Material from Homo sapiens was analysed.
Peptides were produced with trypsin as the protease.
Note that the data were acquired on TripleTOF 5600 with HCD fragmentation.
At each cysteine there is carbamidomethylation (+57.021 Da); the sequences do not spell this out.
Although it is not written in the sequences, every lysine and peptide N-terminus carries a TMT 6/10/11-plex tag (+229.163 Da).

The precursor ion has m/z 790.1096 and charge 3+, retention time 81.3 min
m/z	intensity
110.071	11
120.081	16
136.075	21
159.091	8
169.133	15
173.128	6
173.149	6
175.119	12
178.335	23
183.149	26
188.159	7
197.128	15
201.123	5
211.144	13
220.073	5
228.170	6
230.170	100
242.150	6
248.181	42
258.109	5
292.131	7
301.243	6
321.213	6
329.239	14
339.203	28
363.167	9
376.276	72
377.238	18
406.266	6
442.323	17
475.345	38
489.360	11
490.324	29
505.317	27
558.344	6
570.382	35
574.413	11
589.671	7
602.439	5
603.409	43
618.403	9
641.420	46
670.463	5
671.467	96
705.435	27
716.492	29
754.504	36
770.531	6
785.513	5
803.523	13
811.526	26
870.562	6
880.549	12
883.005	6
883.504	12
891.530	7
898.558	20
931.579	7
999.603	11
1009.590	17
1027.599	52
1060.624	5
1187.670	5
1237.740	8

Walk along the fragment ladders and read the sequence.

The precursor ion (m/z 790.1096, charge 3+) has a neutral mass of 2367.307 Da.

y series read C-terminus first; origin at water plus a proton (19.018):
y1 376.276: +357.258 = K(+229.16)
y2 505.317: +129.041 = E
y3 618.403: +113.086 = L/I
y4 705.435: +87.032 = S
y 891.530: +186.095 = maybe W, or S + V; order not shown
Intact peptide (MH+) less the final y ion: 1476.78 = an unassigned stretch

Stepping through the b ions from the N-terminus, beginning from a proton (1.007):
b1 377.238: +376.231 = F with the terminal +229.16
b2 490.324: +113.086 = L/I
b3 603.409: +113.085 = L/I
b4 716.492: +113.083 = L/I
b5 803.523: +87.031 = S
b6 931.579: +128.056 = Q
b7 1060.624: +129.045 = E

Between the cleavages of b 1060.624 and y 891.530, by the precursor mass: 417.17 = an unassigned stretch

Result: FLLLSQE<gap 417.17><gap 186.095>SLEK, incomplete where a mass is shown. L stands for leucine or isoleucine, which have the same mass.

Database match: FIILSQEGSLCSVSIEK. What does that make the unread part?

- GSLC[+57.0215]: calculated 417.168, observed 417.17
- SV: calculated 186.100, observed 186.095
Whole peptide: calculated 2367.313 Da, measured 2367.307.

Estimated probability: 0.99
Peak identities: 120.081 imm(F), 230.170 tag ion, 376.276 y1, 377.238 b1, 490.324 b2, 505.317 y2, 603.409 b3, 618.403 y3, 705.435 y4, 716.492 b4, 785.513 b5-H2O, 803.523 b5, 891.530 y6, 931.579 b6, 1060.624 b7
Probably co-isolated: VLQALGSEPIQYAVPVVK [z=3] - 442.323 b2, 475.345 y2, 570.382 b3, 574.413 y3, 641.420 b4, 671.467 y4, 754.504 b5, 770.531 y5, 811.526 b6, 898.558 b7, 1027.599 b8, 1237.740 b10